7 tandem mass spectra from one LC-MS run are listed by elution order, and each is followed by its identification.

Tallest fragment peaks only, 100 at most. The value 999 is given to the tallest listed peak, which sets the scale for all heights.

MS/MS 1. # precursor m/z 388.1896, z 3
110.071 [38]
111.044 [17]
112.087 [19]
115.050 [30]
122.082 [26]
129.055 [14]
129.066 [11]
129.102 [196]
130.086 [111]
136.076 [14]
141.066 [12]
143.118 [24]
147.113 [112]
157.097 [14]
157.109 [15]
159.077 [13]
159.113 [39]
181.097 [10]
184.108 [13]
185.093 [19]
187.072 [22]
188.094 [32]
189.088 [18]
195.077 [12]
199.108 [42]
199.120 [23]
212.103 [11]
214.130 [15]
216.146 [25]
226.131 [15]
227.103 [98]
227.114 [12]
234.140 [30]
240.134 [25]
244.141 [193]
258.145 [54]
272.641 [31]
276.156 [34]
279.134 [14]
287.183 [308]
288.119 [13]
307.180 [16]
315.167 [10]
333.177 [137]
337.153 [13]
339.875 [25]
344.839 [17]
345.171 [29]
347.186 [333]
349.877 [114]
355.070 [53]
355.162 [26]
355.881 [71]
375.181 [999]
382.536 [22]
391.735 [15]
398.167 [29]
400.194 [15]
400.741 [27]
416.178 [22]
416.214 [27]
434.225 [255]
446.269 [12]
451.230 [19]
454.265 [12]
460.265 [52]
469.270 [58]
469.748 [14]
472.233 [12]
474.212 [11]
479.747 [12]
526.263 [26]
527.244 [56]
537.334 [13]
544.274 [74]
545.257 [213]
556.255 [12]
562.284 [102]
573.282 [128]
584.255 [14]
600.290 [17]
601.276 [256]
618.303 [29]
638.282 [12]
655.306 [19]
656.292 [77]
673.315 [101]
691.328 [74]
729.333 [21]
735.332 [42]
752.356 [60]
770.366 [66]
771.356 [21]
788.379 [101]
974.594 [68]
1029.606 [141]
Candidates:
1) RSMPEQTGEK | very high, 99%
Mods: none
Species: Homo sapiens
Peak labels:
* 147.113 = y1
* 276.156 = y2
* 333.177 = y3
* 434.225 = y4
* 562.284 = y5
* 691.328 = y6
* 788.379 = y7
* 244.141 = b2
* 375.181 = b3
* 188.094 = b3++
* 472.233 = b4
* 601.276 = b5
* 729.333 = b6
* 129.102 = y1-H2O
* 130.086 = y1-NH3
* 258.145 = y2-H2O
* 315.167 = y3-H2O
* 416.214 = y4-H2O
* 544.274 = y5-H2O
* 545.257 = y5-NH3
* 272.641 = y5-H2O++
* 673.315 = y6-H2O
* 770.366 = y7-H2O
* 771.356 = y7-NH3
* 226.131 = b2-H2O
* 227.114 = b2-NH3
* 584.255 = b5-NH3
* 216.146 = a2
* 347.186 = a3
* 573.282 = a5
* 141.066 = int TG-H2O
* 159.077 = int TG
* 187.072 = int GE
* 199.108 = int PE-CO
* 227.103 = int PE
* 288.119 = int TGE
* 337.153 = int PEQ-H2O
* 355.162 = int PEQ
* 416.178 = int EQTG
* 112.087 = immonium R-NH3

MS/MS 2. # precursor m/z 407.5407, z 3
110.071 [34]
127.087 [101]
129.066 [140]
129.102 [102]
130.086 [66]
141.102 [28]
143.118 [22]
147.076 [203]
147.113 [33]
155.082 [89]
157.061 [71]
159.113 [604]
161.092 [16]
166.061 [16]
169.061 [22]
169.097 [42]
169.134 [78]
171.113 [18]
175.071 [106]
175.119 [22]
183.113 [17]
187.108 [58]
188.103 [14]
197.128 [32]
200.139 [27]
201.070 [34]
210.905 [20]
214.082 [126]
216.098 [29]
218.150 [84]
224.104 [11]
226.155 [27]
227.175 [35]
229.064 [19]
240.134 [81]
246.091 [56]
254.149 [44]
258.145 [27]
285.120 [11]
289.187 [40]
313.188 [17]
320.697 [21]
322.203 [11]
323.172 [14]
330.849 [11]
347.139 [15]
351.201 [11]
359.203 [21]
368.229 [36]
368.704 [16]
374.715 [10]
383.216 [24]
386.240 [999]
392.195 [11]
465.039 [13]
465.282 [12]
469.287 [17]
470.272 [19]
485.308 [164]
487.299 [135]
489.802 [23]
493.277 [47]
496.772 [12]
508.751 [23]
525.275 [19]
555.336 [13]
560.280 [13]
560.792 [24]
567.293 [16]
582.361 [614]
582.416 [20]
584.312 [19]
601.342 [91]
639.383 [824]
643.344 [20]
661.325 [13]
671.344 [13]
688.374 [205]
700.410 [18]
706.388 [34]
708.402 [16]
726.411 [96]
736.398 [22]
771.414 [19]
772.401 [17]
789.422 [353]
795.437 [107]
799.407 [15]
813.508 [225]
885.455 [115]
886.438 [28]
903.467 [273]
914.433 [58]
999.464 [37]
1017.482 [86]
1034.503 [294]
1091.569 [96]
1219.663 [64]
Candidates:
1) SVMNTSNPRSK | very high, 99%
Mods: none
Species: Homo sapiens
Peak labels:
* 147.113 = y1
* 487.299 = y4
* 601.342 = y5
* 688.374 = y6
* 789.422 = y7
* 903.467 = y8
* 1034.503 = y9
* 567.293 = y10++
* 187.108 = b2
* 129.102 = y1-H2O
* 130.086 = y1-NH3
* 469.287 = y4-H2O
* 470.272 = y4-NH3
* 584.312 = y5-NH3
* 671.344 = y6-NH3
* 771.414 = y7-H2O
* 772.401 = y7-NH3
* 885.455 = y8-H2O
* 886.438 = y8-NH3
* 1017.482 = y9-NH3
* 508.751 = y9-H2O++
* 169.097 = b2-H2O
* 159.113 = a2
* 347.139 = int MNT

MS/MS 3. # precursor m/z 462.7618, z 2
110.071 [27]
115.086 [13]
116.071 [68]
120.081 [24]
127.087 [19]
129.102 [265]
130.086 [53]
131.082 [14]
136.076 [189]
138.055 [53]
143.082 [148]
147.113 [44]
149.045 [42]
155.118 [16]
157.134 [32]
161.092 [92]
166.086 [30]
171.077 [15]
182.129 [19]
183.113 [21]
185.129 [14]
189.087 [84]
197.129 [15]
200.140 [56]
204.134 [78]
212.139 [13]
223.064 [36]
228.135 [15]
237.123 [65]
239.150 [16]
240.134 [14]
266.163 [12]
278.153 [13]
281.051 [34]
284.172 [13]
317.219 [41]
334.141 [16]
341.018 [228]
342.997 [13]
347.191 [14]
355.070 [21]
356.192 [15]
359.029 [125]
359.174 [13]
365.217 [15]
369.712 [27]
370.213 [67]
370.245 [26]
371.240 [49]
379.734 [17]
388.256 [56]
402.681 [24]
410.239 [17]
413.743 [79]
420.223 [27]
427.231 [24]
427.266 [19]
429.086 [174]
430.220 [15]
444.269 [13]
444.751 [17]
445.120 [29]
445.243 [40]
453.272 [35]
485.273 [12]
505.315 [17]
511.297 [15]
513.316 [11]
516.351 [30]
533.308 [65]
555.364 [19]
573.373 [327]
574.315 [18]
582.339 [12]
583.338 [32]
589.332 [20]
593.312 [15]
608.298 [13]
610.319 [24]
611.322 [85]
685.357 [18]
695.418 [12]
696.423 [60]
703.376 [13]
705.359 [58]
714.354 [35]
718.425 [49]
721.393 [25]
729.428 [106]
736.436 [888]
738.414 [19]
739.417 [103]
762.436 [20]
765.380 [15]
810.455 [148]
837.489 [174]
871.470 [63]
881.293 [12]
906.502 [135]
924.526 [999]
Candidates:
1) KAGTSYLGK | high, 90%
Mods: none
Species: Homo sapiens
Peak labels:
* 147.113 = y1
* 204.134 = y2
* 317.219 = y3
* 200.140 = b2
* 445.243 = b5
* 608.298 = b6
* 721.393 = b7
* 129.102 = y1-H2O
* 130.086 = y1-NH3
* 182.129 = b2-H2O
* 183.113 = b2-NH3
* 239.150 = b3-H2O
* 240.134 = b3-NH3
* 427.231 = b5-H2O
* 703.376 = b7-H2O
* 136.076 = immonium Y

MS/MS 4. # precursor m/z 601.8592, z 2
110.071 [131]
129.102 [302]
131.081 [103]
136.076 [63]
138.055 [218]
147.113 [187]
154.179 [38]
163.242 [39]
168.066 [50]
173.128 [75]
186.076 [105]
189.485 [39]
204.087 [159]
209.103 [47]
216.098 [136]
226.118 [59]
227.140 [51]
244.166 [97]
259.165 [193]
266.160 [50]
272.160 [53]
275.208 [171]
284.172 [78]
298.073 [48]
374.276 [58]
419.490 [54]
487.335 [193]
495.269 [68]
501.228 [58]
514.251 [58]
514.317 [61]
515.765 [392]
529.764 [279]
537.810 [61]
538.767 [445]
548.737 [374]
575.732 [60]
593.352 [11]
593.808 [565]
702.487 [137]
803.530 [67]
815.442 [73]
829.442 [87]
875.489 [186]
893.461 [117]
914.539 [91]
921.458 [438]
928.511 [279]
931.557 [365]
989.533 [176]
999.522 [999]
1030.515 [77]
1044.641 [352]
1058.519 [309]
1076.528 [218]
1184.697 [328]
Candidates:
1) SAINDKSIVKK | very high, 99%
Mods: none
Species: Homo sapiens
Peak labels:
* 147.113 = y1
* 275.208 = y2
* 374.276 = y3
* 702.487 = y6
* 931.557 = y8
* 1044.641 = y9
* 272.160 = b3
* 501.228 = b5
* 829.442 = b8
* 928.511 = b9
* 129.102 = y1-H2O
* 914.539 = y8-NH3
* 131.081 = a2
* 244.166 = a3
* 593.352 = p-NH3++

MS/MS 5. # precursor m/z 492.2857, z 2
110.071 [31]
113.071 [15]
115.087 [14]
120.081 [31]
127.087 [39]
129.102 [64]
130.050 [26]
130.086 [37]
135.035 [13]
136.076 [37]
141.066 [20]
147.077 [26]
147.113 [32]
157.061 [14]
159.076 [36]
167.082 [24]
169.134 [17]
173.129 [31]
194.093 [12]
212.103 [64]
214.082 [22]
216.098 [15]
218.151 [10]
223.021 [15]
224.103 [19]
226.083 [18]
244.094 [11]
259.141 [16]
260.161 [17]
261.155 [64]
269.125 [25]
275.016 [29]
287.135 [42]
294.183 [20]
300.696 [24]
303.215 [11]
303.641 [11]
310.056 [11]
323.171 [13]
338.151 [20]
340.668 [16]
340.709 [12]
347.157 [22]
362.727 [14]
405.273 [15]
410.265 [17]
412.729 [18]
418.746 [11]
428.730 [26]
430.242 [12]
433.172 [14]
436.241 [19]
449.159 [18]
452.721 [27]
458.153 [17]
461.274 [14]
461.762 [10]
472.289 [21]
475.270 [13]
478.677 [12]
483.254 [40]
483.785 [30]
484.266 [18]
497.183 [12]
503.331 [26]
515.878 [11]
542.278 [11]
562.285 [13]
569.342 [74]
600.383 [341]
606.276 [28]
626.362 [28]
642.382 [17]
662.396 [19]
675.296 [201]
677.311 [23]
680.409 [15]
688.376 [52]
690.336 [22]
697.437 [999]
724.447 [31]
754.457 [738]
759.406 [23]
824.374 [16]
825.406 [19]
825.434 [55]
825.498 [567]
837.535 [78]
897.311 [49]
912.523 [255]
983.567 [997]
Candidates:
1) ASAGPPSLRK | very high, 99%
Mods: none
Species: Homo sapiens
Peak labels:
* 147.113 = y1
* 303.215 = y2
* 503.331 = y4
* 600.383 = y5
* 300.696 = y5++
* 697.437 = y6
* 754.457 = y7
* 825.498 = y8
* 912.523 = y9
* 159.076 = b2
* 287.135 = b4
* 129.102 = y1-H2O
* 130.086 = y1-NH3
* 680.409 = y6-NH3
* 340.709 = y6-NH3++
* 141.066 = b2-H2O
* 212.103 = b3-H2O
* 269.125 = b4-H2O
* 259.141 = a4
* 983.567 = p
* 216.098 = int SAG
* 323.171 = int AGPP

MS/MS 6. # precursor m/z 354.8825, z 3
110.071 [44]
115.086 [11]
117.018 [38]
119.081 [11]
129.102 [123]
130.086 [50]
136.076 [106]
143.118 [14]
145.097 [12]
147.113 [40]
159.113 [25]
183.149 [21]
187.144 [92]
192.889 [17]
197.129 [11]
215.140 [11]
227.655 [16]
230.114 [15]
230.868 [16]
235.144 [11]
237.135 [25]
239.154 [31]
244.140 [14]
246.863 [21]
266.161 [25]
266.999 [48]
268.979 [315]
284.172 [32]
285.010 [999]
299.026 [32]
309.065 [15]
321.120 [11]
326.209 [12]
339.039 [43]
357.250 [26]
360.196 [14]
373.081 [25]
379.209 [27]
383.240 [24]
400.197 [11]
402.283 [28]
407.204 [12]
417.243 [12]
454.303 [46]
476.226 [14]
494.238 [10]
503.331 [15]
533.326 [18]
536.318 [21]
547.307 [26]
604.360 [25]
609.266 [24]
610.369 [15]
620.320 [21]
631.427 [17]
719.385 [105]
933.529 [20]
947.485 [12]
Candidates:
1) KTSPLNFKK | high, 90%
Mods: none
Species: Homo sapiens
Peak labels:
* 147.113 = y1
* 536.318 = y4
* 417.243 = y7++
* 129.102 = y1-H2O
* 130.086 = y1-NH3

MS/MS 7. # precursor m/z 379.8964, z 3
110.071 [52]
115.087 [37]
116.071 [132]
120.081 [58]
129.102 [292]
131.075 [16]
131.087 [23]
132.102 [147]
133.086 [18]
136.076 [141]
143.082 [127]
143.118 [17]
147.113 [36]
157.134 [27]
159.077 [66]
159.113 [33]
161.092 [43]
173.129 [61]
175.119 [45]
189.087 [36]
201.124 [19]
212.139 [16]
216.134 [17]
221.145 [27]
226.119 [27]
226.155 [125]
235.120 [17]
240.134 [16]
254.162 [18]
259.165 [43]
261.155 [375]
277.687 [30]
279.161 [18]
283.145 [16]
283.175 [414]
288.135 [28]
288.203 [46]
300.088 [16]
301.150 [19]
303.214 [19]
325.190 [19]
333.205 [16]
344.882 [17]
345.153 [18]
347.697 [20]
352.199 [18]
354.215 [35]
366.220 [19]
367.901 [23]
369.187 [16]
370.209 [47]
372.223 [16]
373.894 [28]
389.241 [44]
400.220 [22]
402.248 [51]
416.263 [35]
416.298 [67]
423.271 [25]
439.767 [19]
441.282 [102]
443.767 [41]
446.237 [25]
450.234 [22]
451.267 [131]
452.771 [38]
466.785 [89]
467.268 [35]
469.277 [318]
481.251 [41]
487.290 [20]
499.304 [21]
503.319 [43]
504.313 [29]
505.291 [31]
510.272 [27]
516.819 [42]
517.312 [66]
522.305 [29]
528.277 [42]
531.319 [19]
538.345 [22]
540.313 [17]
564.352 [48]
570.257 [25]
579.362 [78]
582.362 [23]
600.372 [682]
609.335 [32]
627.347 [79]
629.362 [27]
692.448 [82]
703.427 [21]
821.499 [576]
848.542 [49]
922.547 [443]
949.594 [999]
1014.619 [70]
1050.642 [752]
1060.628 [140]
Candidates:
1) STTRLYLRK | very high, 99%
Mods: none
Species: Homo sapiens
Peak labels:
* 147.113 = y1
* 303.214 = y2
* 416.298 = y3
* 579.362 = y4
* 692.448 = y5
* 848.542 = y6
* 949.594 = y7
* 1050.642 = y8
* 189.087 = b2
* 446.237 = b4
* 129.102 = y1-H2O
* 416.263 = y6-NH3++
* 466.785 = y7-NH3++
* 516.819 = y8-H2O++
* 517.312 = y8-NH3++
* 161.092 = a2
* 373.894 = p-H2O+++
* 136.076 = immonium Y

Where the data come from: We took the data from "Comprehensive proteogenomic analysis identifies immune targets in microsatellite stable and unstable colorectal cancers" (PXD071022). Organism(s): Homo sapiens. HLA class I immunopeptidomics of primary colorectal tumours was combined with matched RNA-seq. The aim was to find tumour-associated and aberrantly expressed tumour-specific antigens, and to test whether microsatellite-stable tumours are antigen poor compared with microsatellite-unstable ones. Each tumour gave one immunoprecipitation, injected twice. Experimental condition: material: primary tumor tissue (colon); clinical group: colorectal adenocarcinoma; extract: HLA class I peptides (W6/32 immunoprecipitation). Digestion protocol: none (no protease). Acquired on Orbitrap Ascend.